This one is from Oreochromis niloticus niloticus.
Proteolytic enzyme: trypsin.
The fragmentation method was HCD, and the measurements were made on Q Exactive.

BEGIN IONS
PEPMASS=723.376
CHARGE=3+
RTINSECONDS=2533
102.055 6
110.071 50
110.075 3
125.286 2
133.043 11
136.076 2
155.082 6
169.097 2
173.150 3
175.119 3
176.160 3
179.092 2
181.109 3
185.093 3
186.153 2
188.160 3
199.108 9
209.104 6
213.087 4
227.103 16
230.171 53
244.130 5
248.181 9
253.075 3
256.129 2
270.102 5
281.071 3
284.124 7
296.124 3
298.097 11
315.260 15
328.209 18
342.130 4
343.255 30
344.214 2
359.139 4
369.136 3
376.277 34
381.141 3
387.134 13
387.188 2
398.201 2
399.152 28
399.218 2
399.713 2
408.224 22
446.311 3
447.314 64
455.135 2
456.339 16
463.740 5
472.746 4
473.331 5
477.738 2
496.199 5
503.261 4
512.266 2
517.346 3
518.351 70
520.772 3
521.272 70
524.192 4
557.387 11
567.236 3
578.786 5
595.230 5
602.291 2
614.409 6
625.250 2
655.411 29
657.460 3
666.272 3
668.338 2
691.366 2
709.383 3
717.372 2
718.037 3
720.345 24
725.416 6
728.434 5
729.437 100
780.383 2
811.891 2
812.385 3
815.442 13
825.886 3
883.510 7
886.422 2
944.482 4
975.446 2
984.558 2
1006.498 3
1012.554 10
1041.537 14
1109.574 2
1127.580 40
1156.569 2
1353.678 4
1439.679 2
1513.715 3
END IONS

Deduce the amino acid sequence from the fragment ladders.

Since the precursor at m/z 723.376 has charge 3+, its neutral mass is 2167.106 Da.

y series, C-terminal end first, starting from the mass of water plus a proton (19.018):
y1 376.277: +357.259 = K(+229.16)
y2 447.314: +71.037 = A
y3 518.351: +71.037 = A
y4 655.411: +137.060 = H
y5 815.442: +160.031 = C(+57.02)
y6 944.482: +129.040 = E
y7 1041.537: +97.055 = P
y8 1156.569: +115.032 = D
y ion 1439.679: +283.110 = a stretch of undetermined residues
Remainder from the last y ion to MH+: 728.43 = a stretch of undetermined residues

b-ion series, N-terminus onward, starting at 1.007 (a proton):
b1 343.255: +342.248 = L/I with the terminal +229.16
b2 456.339: +113.084 = L/I
b3 557.387: +101.048 = T
b4 614.409: +57.022 = G
b5 729.437: +115.028 = D
b7 883.510: +154.073 = a gap that may be G + P (this step gives no order)
b8 1012.554: +129.044 = E
b9 1127.580: +115.026 = D
b11 1353.678: +226.098 = a gap that may be E + P (this step gives no order)
b12 1513.715: +160.037 = C(+57.02)

The steps fix [TMT6plex]-LLTGD[154.073 Da]EDPEC[Carbamidomethyl]HAAK[TMT6plex], where a mass stands for residues that they leave open. L stands for leucine or isoleucine, which have the same mass.

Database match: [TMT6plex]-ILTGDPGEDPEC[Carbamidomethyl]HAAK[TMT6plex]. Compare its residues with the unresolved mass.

154.073 = PG (calculated 154.074)
Peptide mass: 2167.099 Da (calculated).

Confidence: 99%
Ion assignments: y1 (376.277), y2 (447.314), y3 (518.351), y4 (655.411), y4^2 (328.209), y5 (815.442), y5^2 (408.224), y6 (944.482), y6^2 (472.746), y7 (1041.537), y7^2 (521.272), y8 (1156.569), y8^2 (578.786), y11 (1439.679), y11^2 (720.345), b1 (343.255), b2 (456.339), b3 (557.387), b4 (614.409), b5 (729.437), b7 (883.510), b8 (1012.554), b9 (1127.580), b11 (1353.678), b12 (1513.715), b13^2 (825.886), y5-NH3^2 (399.713), y6-H2O^2 (463.740), y7-H2O^2 (512.266), b9-H2O (1109.574), a1 (315.260), a8 (984.558), parent-H2O^3 (717.372), int PG (155.082), int HA-CO (181.109), int DP-CO (185.093), int PE-CO (199.108), int HA (209.104), int DP (213.087), int PE (227.103), int C[Carbamidomethyl]H-CO (270.102), int PGE (284.124), int C[Carbamidomethyl]H (298.097), int EDP (342.130), int C[Carbamidomethyl]HA (369.136), int PEC[Carbamidomethyl] (387.134), int LTGD (387.188), int DPGE (399.152), int PEC[Carbamidomethyl]H (524.192), int PEC[Carbamidomethyl]HA (595.230), int PGEDPE (625.250), int PEC[Carbamidomethyl]HAA (666.272), immonium E (102.055), immonium H (110.071), immonium C(cam) (133.043), whole tag (230.171)